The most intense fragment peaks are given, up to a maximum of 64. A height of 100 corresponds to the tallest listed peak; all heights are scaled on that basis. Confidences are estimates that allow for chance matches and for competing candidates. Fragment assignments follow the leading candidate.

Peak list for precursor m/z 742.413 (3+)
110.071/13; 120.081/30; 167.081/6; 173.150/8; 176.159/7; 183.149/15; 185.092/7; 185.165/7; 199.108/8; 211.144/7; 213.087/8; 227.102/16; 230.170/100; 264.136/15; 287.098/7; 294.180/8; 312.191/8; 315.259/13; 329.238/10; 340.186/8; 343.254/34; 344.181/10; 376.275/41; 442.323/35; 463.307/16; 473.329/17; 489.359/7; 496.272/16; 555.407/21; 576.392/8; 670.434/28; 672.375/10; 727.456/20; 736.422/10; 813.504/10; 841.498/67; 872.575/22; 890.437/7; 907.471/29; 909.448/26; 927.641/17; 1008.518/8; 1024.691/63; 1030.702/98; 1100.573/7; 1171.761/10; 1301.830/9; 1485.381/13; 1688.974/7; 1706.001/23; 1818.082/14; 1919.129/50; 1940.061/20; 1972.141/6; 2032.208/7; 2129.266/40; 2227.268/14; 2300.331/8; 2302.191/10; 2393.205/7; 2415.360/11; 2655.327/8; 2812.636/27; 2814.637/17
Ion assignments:
* 376.28 = y1
* 463.31 = y2
* 576.39 = y3
* 736.42 = y4
* 329.24 = b1
* 907.47 = b6
* 890.44 = b6-NH3
* 120.08 = imm(F)
* 230.17 = whole tag
Top hit: [TMT6plex]-VTFSQDPTTVALC[Carbamidomethyl]ISK[TMT6plex]
Confidence: strong, 90%
Competing matches: none
Modified residues: a TMT 6/10/11-plex tag on the N-terminus, carbamidomethylation on C13 and a TMT 6/10/11-plex tag on K16 | Formula: C93[13C]8H167N21[15N]2O30S | Intensity explained: 20% | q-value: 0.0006 | Protein's organism: Homo sapiens | Neutral mass: 2224.217 Da | Order taken from the database: T2-D6, P7-L12

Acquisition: Sample from Homo sapiens. Sample conditions: material: esophageal biopsy; multiplexed: Barrett's esophagus, paired adjacent normal and non-Barrett's control biopsies. Enzyme used for proteolysis: trypsin. Instrument = Q Exactive HF-X. Fragment m/z values are singly charged equivalents where a charge could be assigned, and as recorded otherwise.